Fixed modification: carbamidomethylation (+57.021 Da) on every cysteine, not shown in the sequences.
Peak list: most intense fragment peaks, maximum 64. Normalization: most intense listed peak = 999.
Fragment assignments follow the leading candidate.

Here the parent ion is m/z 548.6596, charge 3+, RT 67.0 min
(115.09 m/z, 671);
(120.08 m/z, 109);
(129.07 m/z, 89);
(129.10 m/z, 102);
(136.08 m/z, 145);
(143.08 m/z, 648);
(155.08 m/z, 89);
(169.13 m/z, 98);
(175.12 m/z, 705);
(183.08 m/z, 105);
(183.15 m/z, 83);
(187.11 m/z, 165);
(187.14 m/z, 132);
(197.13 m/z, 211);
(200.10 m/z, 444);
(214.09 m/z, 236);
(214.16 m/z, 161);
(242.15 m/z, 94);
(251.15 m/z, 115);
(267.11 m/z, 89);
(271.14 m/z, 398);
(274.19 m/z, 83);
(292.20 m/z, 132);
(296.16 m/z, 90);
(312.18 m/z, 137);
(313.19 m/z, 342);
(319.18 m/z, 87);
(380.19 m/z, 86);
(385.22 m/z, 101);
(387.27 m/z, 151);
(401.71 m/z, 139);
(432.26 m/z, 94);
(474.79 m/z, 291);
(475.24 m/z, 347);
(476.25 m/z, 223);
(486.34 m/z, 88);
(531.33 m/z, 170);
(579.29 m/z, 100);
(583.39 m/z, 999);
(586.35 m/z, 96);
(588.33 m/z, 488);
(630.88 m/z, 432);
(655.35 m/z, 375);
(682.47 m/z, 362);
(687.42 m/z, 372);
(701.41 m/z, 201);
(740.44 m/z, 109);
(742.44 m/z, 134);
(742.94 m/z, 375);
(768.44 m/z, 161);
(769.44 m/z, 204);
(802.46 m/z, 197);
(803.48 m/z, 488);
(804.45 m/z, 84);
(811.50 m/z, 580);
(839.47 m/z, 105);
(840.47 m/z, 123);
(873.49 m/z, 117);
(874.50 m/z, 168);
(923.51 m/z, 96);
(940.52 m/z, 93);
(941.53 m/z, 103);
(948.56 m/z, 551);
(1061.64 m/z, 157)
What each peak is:
175.12 → y1
274.19 → y2
387.27 → y3
486.34 → y4
583.39 → y5
292.20 → y5++
682.47 → y6
811.50 → y7
948.56 → y8
474.79 → y8++
1061.64 → y9
531.33 → y9++
630.88 → y11++
687.42 → y12++
143.08 → b2
271.14 → b3
586.35 → y10-H2O++
742.44 → y13-H2O++
742.94 → y13-NH3++
115.09 → a2
169.13 → VP-CO internal
197.13 → VP internal
200.10 → AQ internal
214.16 → QI-CO internal
242.15 → QI internal
251.15 → LH internal
267.11 → HE internal
313.19 → AQI internal
380.19 → LHE internal
Best hit: AAQIAQLHEVPVIVR - 99%
Molecular formula: C74H126N22O20
Precursor mass error: +3.1 ppm
Share of listed intensity explained: 61%
Bond coverage: 12 of 14
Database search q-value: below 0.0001
Protein: ParB-like partition protein (Pden_0007, A1AXY0)
Protein positions: 96-110
Residues the ladder does not order: A5-Q6
Further peaks fit a co-eluting peptide: SRPGVTGLATLIYHR [z=3] - y2 312.18, y4 588.33, b7 655.35, y5 701.41, b8 768.44, y6 802.46, b9 839.47, y7 873.49, b10 940.52

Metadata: The sample analysed here came from Paracoccus denitrificans PD1222. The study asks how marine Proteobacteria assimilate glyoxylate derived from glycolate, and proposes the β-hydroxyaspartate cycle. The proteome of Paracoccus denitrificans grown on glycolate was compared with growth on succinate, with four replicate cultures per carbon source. Sample conditions: strain: PD1222; material: cells; time: mid-exponential phase; extract: SDS lysate, tryptic peptides (SP3). The protein sample was treated with trypsin for digestion. Run on Q Exactive.